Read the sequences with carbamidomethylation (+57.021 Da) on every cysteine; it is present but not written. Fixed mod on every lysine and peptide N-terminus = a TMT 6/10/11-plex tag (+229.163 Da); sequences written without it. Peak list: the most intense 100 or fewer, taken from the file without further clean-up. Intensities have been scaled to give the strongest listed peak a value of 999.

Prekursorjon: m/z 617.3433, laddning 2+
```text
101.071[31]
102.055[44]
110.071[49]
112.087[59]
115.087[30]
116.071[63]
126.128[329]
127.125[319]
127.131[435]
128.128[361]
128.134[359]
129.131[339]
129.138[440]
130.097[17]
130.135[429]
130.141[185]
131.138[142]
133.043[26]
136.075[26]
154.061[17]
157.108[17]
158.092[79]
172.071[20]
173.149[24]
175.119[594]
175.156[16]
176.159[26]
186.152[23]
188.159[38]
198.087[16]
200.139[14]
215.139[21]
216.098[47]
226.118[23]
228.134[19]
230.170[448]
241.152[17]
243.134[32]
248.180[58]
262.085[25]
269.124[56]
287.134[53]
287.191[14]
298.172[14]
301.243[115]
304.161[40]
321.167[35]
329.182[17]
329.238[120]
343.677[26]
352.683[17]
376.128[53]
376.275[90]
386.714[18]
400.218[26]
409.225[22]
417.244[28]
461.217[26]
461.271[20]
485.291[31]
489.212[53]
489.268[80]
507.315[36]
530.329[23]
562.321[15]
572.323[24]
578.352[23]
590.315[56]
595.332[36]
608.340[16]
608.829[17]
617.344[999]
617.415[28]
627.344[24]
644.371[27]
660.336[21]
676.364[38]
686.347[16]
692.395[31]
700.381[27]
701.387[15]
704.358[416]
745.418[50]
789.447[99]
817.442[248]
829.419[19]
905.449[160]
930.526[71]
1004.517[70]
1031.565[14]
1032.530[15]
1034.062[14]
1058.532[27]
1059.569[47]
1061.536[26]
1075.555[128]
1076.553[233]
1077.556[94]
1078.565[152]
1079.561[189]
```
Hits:
- VCTNIIER (almost certain)
Modified residues: only the fixed ones
Formula: C49[13C]4H93N14[15N]O16S
Monoisotopic mass: 1232.6750 Da
Precursor error: -2.4 ppm
Share of listed intensity explained: 79%
Bond coverage: 7 of 7
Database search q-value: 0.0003
Protein match: Myoferlin (Myof, Q69ZN7)
Protein's organism: Mus musculus
Residues the ladder does not order: none
Fragment annotation:
y1 +R 175.119
y2 +E 304.161
y3 +I 417.244
y4 +I 530.329
y5 +N 644.371
y6 +T 745.418
y7 +C 905.449
b1 +V 329.238
b2 +C 489.268
b3 +T 590.315
b4 +N 704.358
b5 +I 817.442
b6 +I 930.526
b7 +E 1059.569
y1-H2O 157.108
y1-NH3 158.092
y2-NH3 287.134
y3-NH3 400.218
y5-NH3 627.344
b4-H2O 686.347
a1 301.243
a2 461.271
a3 562.321
a4 676.364
a5 789.447
precursor-H2O++ 608.340
precursor-NH3++ 608.829
precursor++ 617.344
internal TN-H2O 198.087
internal NI-CO 200.139
internal IE-CO 215.139
internal TN 216.098
internal NI 228.134
internal IE 243.134
internal CT 262.085
internal TNI 329.182
internal CTN 376.128
internal CTNI 489.212
E immonium 102.055
R-NH3 immonium 112.087
C(cam) immonium 133.043
intact tag 230.170
reporter ion 126.128
reporter ion 127.125
reporter ion 127.131
reporter ion 128.128
reporter ion 128.134
reporter ion 129.131
reporter ion 129.138
reporter ion 130.135
reporter ion 130.141
reporter ion 131.138

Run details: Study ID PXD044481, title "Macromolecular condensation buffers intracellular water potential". The origin of the sample is Mus musculus. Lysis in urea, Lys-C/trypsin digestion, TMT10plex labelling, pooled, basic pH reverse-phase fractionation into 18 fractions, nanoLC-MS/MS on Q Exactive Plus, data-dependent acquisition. Recorded for this sample: material: primary lung fibroblasts; tmt channels: control, hypoosmotic, hyperosmotic, low temperature, high temperature (duplicates) mixed in one run. Protein digestion was performed with trypsin. Fragmentation technique: HCD.